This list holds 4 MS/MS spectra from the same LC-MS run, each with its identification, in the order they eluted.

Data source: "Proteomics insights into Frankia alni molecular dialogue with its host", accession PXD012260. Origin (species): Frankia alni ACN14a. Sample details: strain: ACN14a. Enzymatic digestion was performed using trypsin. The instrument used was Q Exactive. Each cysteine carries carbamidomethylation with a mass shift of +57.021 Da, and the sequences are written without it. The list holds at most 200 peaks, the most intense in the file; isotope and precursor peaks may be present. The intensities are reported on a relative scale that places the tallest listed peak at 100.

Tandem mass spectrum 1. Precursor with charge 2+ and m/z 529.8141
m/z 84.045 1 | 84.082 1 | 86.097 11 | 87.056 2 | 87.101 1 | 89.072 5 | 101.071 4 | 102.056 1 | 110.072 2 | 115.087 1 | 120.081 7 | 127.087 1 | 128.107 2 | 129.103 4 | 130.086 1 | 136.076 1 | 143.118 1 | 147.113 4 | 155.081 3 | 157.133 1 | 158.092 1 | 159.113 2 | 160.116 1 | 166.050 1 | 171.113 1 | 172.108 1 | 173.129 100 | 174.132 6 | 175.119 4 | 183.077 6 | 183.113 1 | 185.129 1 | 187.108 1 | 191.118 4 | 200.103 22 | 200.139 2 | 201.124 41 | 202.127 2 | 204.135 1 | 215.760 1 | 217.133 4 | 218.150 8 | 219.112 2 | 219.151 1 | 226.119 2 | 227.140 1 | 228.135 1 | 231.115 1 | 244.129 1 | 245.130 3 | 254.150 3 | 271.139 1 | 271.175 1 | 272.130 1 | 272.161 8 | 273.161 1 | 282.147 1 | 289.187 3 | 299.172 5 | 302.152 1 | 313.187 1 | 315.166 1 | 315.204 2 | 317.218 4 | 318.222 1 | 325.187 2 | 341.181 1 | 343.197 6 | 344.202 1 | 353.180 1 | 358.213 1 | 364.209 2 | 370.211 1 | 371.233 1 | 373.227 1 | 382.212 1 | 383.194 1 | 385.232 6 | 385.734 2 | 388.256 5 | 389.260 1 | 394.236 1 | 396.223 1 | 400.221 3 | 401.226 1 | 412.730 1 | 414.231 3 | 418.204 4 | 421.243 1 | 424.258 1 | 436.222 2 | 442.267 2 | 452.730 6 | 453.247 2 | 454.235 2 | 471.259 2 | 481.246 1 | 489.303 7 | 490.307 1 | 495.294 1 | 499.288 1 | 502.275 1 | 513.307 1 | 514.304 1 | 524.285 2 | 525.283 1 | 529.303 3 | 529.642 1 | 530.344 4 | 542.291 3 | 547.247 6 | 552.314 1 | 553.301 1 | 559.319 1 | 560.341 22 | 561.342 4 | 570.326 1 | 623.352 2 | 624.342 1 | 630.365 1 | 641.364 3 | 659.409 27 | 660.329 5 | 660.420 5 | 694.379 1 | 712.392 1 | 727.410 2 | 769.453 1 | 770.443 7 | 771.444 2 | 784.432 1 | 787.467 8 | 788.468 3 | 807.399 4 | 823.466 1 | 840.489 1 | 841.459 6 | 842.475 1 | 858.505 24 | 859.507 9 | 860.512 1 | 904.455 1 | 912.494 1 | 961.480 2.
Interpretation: SIAQVATAVAK, 99%
Modifications: none
Cleavages seen: 9 of 10
From protein: Circadian input-output histidine kinase CikA (FRAAL6455, Q0RBV2)
Explained peaks: 147.113 y_1+; 218.150 y_2+; 317.218 y_3+; 388.256 y_4+; 489.303 y_5+; 560.341 y_6+; 659.409 y_7+; 787.467 y_8+; 394.236 y_8++; 858.505 y_9+; 201.124 b_2+; 272.161 b_3+; 400.221 b_4+; 499.288 b_5+; 570.326 b_6+; 129.103 y_1-H2O+; 130.086 y_1-NH3+; 200.139 y_2-H2O+; 371.233 y_4-NH3+; 769.453 y_8-H2O+; 770.443 y_8-NH3+; 385.232 y_8-H2O++; 840.489 y_9-H2O+; 421.243 y_9-NH3++; 183.113 b_2-H2O+; 254.150 b_3-H2O+; 382.212 b_4-H2O+; 383.194 b_4-NH3+; 552.314 b_6-H2O+; 553.301 b_6-NH3+; 823.466 b_9-H2O+; 173.129 a_2+; 143.118 internal VA-CO; 157.133 internal IA-CO; 171.113 internal VA; 172.108 internal AQ-CO; 185.129 internal IA; 200.103 internal AQ; 226.119 internal ATA-H2O; 228.135 internal QV; 244.129 internal ATA; 299.172 internal AQV; 313.187 internal IAQ; 343.197 internal VATA; 370.211 internal AQVA; 84.045 Imm-Q-NH3; 84.082 Imm-K-NH3; 86.097 Imm-L/I; 101.071 Imm-Q; 87.101 Imm-L/I 13C; 174.132 a_2+ 13C; 202.127 b_2+ 13C; 219.151 y_2+ 13C; 273.161 b_3+ 13C; 318.222 y_3+ 13C; 344.202 internal VATA 13C; 385.734 y_8-H2O++ 13C; 389.260 y_4+ 13C; 401.226 b_4+ 13C; 490.307 y_5+ 13C; 561.342 y_6+ 13C; 771.444 y_8-NH3+ 13C; 788.468 y_8+ 13C; 859.507 y_9+ 13C; 860.512 y_9+ 13C2
Another precursor seems to contribute: VGPFIEGGER (2+), giving 175.119 y_1+; 418.204 y_4+; 514.304 b_5+; 547.247 y_5+; 660.329 y_6+; 807.399 y_7+; 904.455 y_8+; 961.480 y_9+

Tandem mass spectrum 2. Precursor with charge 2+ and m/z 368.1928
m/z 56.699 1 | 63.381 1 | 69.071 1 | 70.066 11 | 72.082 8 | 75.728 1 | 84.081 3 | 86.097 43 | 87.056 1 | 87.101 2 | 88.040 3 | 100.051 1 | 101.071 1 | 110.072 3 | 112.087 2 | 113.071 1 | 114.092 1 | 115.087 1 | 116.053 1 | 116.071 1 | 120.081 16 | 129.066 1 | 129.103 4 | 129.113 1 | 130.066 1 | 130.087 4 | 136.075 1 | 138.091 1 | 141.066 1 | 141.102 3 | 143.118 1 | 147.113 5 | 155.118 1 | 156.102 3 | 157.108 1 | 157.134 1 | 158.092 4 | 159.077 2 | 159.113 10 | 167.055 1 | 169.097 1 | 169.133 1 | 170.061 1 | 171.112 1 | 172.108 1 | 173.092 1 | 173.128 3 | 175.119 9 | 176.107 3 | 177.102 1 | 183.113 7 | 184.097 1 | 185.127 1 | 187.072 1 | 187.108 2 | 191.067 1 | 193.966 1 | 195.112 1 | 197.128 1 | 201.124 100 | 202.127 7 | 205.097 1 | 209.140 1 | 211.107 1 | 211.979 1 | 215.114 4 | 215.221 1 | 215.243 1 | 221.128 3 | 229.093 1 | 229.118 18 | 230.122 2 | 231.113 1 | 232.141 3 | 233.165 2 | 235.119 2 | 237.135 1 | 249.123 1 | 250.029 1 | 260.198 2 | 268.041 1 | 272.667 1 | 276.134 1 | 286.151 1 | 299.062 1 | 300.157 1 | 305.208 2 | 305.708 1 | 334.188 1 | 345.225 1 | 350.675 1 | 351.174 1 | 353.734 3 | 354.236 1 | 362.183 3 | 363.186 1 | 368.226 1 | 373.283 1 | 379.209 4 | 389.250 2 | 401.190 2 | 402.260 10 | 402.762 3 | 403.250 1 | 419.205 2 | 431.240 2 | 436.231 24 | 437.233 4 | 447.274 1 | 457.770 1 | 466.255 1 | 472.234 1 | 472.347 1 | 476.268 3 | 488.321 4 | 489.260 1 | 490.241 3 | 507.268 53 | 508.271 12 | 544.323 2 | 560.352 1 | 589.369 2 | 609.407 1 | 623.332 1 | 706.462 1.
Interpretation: DLAGFGR, 99%
Modifications: none
Cleavages seen: 5 of 6
From protein: 5-oxoprolinase subunit A (pxpA, Q0RG42)
Explained peaks: 175.119 y_1+; 232.141 y_2+; 379.209 y_3+; 436.231 y_4+; 507.268 y_5+; 229.118 b_2+; 300.157 b_3+; 157.108 y_1-H2O+; 158.092 y_1-NH3+; 215.114 y_2-NH3+; 362.183 y_3-NH3+; 419.205 y_4-NH3+; 490.241 y_5-NH3+; 211.107 b_2-H2O+; 88.040 a_1+; 201.124 a_2+; 101.071 internal AG-CO; 129.066 internal AG; 157.134 internal LA-CO; 177.102 internal GF-CO; 185.127 internal LA; 205.097 internal GF; 276.134 internal AGF; 86.097 Imm-L/I; 112.087 Imm-R-NH3; 120.081 Imm-F; 129.113 Imm-R; 87.101 Imm-L/I 13C; 202.127 a_2+ 13C; 230.122 b_2+ 13C; 363.186 y_3-NH3+ 13C; 437.233 y_4+ 13C; 508.271 y_5+ 13C
Another precursor seems to contribute: LSVPPHVILK (3+), giving 147.113 y_1+; 260.198 y_2+; 373.283 y_3+; 472.347 y_4+; 609.407 y_5+; 706.462 y_6+

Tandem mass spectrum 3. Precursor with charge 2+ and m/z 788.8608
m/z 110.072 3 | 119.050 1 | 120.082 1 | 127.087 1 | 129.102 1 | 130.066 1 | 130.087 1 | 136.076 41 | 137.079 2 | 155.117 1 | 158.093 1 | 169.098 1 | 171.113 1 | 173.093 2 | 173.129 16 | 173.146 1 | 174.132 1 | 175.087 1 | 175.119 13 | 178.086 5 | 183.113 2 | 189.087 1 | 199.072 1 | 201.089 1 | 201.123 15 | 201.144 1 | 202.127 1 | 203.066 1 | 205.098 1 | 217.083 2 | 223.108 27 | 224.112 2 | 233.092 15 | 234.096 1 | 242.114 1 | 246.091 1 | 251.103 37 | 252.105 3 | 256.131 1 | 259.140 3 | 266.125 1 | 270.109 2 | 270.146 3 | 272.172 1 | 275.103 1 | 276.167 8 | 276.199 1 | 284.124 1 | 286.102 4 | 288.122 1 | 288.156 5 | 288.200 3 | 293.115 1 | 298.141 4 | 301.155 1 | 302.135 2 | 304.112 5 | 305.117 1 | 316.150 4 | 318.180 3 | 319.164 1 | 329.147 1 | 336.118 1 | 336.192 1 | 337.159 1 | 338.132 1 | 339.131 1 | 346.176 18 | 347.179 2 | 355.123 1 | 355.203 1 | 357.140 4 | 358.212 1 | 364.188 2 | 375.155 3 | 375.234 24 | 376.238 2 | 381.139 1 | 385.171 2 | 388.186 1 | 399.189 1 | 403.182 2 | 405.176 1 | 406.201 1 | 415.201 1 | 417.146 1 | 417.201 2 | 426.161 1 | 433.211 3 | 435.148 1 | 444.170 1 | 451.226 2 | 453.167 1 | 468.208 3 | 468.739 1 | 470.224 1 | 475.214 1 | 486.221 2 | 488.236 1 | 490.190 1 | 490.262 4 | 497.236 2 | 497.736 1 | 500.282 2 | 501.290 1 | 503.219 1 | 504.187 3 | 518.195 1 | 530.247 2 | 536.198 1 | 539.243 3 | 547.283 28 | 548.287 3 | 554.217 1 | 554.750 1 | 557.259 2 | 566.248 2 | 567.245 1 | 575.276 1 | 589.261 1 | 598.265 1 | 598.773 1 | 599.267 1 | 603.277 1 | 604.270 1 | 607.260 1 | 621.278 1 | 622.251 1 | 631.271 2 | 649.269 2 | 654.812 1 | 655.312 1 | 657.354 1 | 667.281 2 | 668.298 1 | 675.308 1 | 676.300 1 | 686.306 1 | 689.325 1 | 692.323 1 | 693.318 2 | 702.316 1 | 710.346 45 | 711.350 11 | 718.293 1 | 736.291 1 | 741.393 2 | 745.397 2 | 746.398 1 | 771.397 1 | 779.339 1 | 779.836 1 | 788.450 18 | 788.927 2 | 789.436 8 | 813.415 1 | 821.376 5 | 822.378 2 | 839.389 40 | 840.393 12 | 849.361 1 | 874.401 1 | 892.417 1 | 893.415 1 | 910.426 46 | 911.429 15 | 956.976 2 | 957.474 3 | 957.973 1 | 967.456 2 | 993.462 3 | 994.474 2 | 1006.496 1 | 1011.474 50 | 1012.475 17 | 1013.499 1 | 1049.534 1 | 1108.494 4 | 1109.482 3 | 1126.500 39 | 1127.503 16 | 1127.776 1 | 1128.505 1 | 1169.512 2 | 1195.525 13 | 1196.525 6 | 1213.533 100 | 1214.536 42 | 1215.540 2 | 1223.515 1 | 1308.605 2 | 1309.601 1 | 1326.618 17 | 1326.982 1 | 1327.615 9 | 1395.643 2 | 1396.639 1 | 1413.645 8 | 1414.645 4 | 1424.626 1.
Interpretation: YSISDTAEYGDVTR, 99%
Modifications: none
Cleavages seen: 13 of 13
From protein: Ketol-acid reductoisomerase (NADP(+)) (ilvC, Q0RDI8)
Explained peaks: 175.119 y_1+; 276.167 y_2+; 375.234 y_3+; 490.262 y_4+; 547.283 y_5+; 710.346 y_6+; 839.389 y_7+; 910.426 y_8+; 1011.474 y_9+; 1126.500 y_10+; 1213.533 y_11+; 1326.618 y_12+; 1413.645 y_13+; 251.103 b_2+; 364.188 b_3+; 566.248 b_5+; 158.093 y_1-NH3+; 259.140 y_2-NH3+; 358.212 y_3-NH3+; 693.318 y_6-NH3+; 821.376 y_7-H2O+; 892.417 y_8-H2O+; 993.462 y_9-H2O+; 497.236 y_9-H2O++; 1108.494 y_10-H2O+; 1109.482 y_10-NH3+; 554.750 y_10-H2O++; 1195.525 y_11-H2O+; 598.265 y_11-H2O++; 1308.605 y_12-H2O+; 654.812 y_12-H2O++; 1395.643 y_13-H2O+; 233.092 b_2-H2O+; 346.176 b_3-H2O+; 433.211 b_4-H2O+; 849.361 b_8-H2O+; 223.108 a_2+; 336.192 a_3+; 173.093 internal TA; 173.129 internal SI-CO; 183.113 internal SI-H2O; 189.087 internal DT-CO; 199.072 internal DT-H2O; 201.123 internal SI; 203.066 internal SD; 217.083 internal DT; 270.146 internal SIS-H2O; 275.103 internal EY-H2O; 284.124 internal TAE-H2O; 286.102 internal SDT-H2O; 288.156 internal SIS; 293.115 internal EY; 298.141 internal ISD-H2O; 302.135 internal TAE; 304.112 internal SDT; 316.150 internal ISD; 336.118 internal YGD; 403.182 internal SISD; 417.201 internal ISDT; 136.076 Imm-Y; 137.079 Imm-Y 13C; 174.132 internal SI-CO 13C; 202.127 internal SI 13C; 224.112 a_2+ 13C; 234.096 b_2-H2O+ 13C; 252.105 b_2+ 13C; 305.117 internal SDT 13C; 347.179 b_3-H2O+ 13C; 376.238 y_3+ 13C; 497.736 y_9-H2O++ 13C; 548.287 y_5+ 13C; 655.312 y_12-H2O++ 13C; 711.350 y_6+ 13C; 822.378 y_7-H2O+ 13C; 840.393 y_7+ 13C; 893.415 y_8-H2O+ 13C; 911.429 y_8+ 13C; 994.474 y_9-H2O+ 13C; 1012.475 y_9+ 13C; 1127.503 y_10+ 13C; 1128.505 y_10+ 13C2; 1196.525 y_11-H2O+ 13C; 1214.536 y_11+ 13C; 1215.540 y_11+ 13C2; 1309.601 y_12-H2O+ 13C; 1327.615 y_12+ 13C; 1396.639 y_13-H2O+ 13C; 1414.645 y_13+ 13C

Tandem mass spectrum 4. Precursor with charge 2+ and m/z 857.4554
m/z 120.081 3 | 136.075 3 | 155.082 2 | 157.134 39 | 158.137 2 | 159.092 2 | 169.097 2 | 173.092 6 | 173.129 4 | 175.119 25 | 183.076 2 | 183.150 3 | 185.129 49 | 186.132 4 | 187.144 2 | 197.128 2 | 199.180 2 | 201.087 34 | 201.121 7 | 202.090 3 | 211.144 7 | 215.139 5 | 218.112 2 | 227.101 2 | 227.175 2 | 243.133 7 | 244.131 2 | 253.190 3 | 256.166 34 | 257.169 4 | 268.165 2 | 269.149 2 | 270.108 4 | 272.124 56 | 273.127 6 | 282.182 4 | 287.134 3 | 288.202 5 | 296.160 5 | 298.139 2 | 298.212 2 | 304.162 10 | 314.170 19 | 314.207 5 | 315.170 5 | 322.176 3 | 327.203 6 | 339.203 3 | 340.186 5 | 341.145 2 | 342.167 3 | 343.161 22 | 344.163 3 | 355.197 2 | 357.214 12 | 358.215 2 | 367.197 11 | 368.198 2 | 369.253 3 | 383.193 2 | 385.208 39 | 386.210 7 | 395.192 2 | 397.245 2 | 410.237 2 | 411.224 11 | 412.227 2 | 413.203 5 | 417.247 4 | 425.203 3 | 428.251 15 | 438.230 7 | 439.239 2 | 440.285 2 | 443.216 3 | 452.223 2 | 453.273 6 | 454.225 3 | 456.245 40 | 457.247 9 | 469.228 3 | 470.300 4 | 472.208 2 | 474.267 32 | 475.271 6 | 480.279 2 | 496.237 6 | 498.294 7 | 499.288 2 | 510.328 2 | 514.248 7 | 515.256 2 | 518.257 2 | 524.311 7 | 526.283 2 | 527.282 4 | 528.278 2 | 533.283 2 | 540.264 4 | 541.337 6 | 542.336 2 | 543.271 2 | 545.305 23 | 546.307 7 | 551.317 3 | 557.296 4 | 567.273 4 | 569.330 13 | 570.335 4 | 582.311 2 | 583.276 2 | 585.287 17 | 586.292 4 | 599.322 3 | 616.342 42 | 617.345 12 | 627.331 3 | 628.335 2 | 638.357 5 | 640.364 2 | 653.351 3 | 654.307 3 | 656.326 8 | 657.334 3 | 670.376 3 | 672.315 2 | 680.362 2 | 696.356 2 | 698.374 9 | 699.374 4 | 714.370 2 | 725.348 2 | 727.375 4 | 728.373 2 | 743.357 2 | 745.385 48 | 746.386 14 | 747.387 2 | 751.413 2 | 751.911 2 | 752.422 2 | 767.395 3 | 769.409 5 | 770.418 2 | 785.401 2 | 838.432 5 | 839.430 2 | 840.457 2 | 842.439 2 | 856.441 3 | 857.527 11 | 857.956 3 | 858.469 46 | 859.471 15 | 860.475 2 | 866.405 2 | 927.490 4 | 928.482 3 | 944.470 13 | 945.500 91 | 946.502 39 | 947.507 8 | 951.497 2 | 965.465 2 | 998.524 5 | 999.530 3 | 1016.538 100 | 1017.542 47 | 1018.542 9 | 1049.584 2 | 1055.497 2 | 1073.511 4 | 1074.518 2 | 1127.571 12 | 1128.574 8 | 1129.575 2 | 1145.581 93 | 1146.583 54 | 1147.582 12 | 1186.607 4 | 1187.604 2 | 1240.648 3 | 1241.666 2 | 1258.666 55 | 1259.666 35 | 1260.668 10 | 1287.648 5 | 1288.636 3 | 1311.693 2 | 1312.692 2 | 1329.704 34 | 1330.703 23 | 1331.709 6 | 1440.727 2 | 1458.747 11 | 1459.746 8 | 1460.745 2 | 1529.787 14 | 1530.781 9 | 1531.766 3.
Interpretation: AIAEALEASLEAAGLER, 99%
Modifications: none
Cleavages seen: 14 of 16
From protein: Protein GrpE (grpE, Q0RBC3)
Explained peaks: 175.119 y_1+; 304.162 y_2+; 417.247 y_3+; 474.267 y_4+; 545.305 y_5+; 616.342 y_6+; 745.385 y_7+; 945.500 y_9+; 1016.538 y_10+; 1145.581 y_11+; 1258.666 y_12+; 1329.704 y_13+; 1458.747 y_14+; 1529.787 y_15+; 185.129 b_2+; 256.166 b_3+; 385.208 b_4+; 456.245 b_5+; 569.330 b_6+; 698.374 b_7+; 769.409 b_8+; 1240.648 b_13+; 287.134 y_2-NH3+; 528.278 y_5-NH3+; 599.322 y_6-NH3+; 727.375 y_7-H2O+; 840.457 y_8-H2O+; 927.490 y_9-H2O+; 928.482 y_9-NH3+; 998.524 y_10-H2O+; 1127.571 y_11-H2O+; 1311.693 y_13-H2O+; 1440.727 y_14-H2O+; 367.197 b_4-H2O+; 551.317 b_6-H2O+; 680.362 b_7-H2O+; 838.432 b_9-H2O+; 157.134 a_2+; 357.214 a_4+; 428.251 a_5+; 541.337 a_6+; 670.376 a_7+; 173.092 internal AE-CO; 183.076 internal AE-H2O; 201.087 internal AE; 215.139 internal LE-CO; 243.133 internal LE; 272.124 internal AEA; 296.160 internal IAE-H2O; 314.170 internal IAE; 443.216 internal EALE; 158.137 a_2+ 13C; 186.132 b_2+ 13C; 202.090 internal AE 13C; 257.169 b_3+ 13C; 273.127 internal AEA 13C; 358.215 a_4+ 13C; 368.198 b_4-H2O+ 13C; 386.210 b_4+ 13C; 457.247 b_5+ 13C; 475.271 y_4+ 13C; 542.336 a_6+ 13C; 546.307 y_5+ 13C; 570.335 b_6+ 13C; 617.345 y_6+ 13C; 699.374 b_7+ 13C; 728.373 y_7-H2O+ 13C; 746.386 y_7+ 13C; 747.387 y_7+ 13C2; 770.418 b_8+ 13C; 839.430 b_9-H2O+ 13C; 946.502 y_9+ 13C; 947.507 y_9+ 13C2; 999.530 y_10-H2O+ 13C; 1017.542 y_10+ 13C; 1018.542 y_10+ 13C2; 1128.574 y_11-H2O+ 13C; 1129.575 y_11-H2O+ 13C2; 1146.583 y_11+ 13C; 1147.582 y_11+ 13C2; 1259.666 y_12+ 13C; 1260.668 y_12+ 13C2; 1312.692 y_13-H2O+ 13C; 1330.703 y_13+ 13C; 1331.709 y_13+ 13C2; 1459.746 y_14+ 13C; 1460.745 y_14+ 13C2; 1530.781 y_15+ 13C